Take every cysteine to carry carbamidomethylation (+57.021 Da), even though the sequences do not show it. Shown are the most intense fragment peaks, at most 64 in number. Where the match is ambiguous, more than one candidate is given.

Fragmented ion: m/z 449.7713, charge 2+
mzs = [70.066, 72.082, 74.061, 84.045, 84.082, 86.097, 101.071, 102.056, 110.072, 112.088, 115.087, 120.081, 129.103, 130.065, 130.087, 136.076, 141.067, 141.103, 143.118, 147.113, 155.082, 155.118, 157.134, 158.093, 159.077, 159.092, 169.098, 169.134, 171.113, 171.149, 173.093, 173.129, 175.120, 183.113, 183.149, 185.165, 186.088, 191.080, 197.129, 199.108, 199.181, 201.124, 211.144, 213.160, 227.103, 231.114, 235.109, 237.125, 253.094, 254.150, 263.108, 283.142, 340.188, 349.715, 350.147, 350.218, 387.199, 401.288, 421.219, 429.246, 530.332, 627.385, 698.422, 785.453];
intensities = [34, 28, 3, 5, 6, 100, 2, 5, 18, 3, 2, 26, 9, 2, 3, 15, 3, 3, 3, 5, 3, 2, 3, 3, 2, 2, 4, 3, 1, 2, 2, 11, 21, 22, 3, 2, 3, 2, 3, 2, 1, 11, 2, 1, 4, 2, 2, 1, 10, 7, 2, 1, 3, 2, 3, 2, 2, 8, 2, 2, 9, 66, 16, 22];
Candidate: LSAPELLR - 50% or ISAPELIR - 50%
What each peak is, assuming the first: P immonium 70.066; E-H2O immonium 84.045; L/I immonium 86.097; E immonium 102.056; R-NH3 immonium 112.088; int. SA-H2O 141.067; int. AP-CO 141.103; y1-NH3 158.093; int. SA 159.077; int. AP 169.098; a2 173.129; y1 175.120; b2-H2O 183.113; int. PE-CO 199.108; b2 201.124; int. PE 227.103; b3-H2O 254.150; int. PEL 340.188; y6²⁺ 349.715; y3 401.288; y4 530.332; y5 627.385; y6 698.422; y7 785.453

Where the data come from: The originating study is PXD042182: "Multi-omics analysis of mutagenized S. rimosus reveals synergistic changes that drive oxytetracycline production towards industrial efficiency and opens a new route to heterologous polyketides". Taxon: Streptomyces rimosus subsp. rimosus. Sample conditions: material: cells. Protein cleavage by trypsin. Instrument for these spectra: Q Exactive HF. Charge deconvolution was applied to those fragments whose charge was readable.